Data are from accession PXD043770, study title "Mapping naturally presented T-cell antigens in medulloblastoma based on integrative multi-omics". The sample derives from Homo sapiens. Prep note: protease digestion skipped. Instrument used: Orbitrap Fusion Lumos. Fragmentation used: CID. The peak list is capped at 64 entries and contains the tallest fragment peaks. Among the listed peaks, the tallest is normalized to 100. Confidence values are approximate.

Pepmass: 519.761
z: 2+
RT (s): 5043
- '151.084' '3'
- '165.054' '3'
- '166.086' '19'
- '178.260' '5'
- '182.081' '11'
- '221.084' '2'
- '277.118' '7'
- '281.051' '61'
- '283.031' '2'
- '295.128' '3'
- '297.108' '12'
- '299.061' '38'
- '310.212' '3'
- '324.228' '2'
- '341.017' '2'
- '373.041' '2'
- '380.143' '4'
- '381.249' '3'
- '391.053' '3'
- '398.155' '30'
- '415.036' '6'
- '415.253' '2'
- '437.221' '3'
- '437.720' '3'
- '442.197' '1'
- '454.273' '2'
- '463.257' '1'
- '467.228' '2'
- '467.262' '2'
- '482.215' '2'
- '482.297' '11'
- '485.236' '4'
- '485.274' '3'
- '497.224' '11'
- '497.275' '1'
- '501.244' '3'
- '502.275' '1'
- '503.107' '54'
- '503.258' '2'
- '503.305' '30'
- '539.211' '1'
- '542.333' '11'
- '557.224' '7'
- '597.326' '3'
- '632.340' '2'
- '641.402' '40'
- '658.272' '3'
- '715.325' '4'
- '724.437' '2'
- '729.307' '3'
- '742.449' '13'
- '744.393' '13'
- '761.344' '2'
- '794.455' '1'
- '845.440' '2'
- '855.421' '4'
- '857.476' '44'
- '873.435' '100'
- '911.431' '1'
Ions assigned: b8 = 873.435 | y1 = 166.086 | b7 = 744.393 | b5 = 482.297 | y2-H2O = 277.118 | y4 = 557.224 | b8-H2O = 855.421 | y6 = 729.307 | b4 = 381.249 | b6 = 597.326 | y5 = 658.272 | b3 = 310.212 | y2 = 295.128 | a8 = 845.440 | y4-H2O = 539.211 | y3 = 442.197
Suggested sequence: LPVATDFEF (confidence 99%)
Elemental formula: C50H71N9O15
Monoisotopic mass: 1037.5070 Da
Matched intensity: 30%
Bond coverage: 6 of 8
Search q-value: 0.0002
Species: Homo sapiens
Observed mass: 1037.507 Da
Order taken from the database: L1-V3